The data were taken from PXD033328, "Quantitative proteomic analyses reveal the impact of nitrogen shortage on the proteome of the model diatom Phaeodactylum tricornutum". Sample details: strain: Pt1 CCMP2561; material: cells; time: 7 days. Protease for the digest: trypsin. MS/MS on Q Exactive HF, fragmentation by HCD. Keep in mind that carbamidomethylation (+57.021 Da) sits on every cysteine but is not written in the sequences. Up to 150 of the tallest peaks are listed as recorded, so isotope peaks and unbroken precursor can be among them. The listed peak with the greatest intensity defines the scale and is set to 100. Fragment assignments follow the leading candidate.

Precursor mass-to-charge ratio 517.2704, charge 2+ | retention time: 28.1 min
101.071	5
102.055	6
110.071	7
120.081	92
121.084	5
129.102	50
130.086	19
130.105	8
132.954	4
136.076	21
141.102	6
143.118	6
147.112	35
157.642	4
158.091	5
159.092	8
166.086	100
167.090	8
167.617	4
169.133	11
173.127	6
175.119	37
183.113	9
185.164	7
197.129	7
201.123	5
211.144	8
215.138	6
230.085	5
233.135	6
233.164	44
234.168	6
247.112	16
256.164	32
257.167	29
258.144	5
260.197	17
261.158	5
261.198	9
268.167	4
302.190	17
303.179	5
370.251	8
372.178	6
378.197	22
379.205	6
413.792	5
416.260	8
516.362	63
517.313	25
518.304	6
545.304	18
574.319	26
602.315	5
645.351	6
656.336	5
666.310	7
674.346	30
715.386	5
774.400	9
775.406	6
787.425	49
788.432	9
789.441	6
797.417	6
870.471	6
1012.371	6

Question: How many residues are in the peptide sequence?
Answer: 8 residues.

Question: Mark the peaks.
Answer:
y1 +R: 175.12
y2 +Q: 303.18
y3 +L: 416.26
y4 +E: 545.30
y5 +E: 674.35
y6 +I: 787.43
b2 +VM[Oxidation]: 247.11
y1-NH3: 158.09
y5-H2O: 656.34
y7-CH4SO: 870.47
b2-CH4SO: 183.11
internal-IEE: 372.18
immonium Q: 101.07
immonium E: 102.06
y6 isotope: 788.43
y6 2nd isotope: 789.44

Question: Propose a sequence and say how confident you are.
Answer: VM[Oxidation]IEELQR (confidence 0.99)

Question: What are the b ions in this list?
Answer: b2.

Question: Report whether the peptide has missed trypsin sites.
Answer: Count: 0.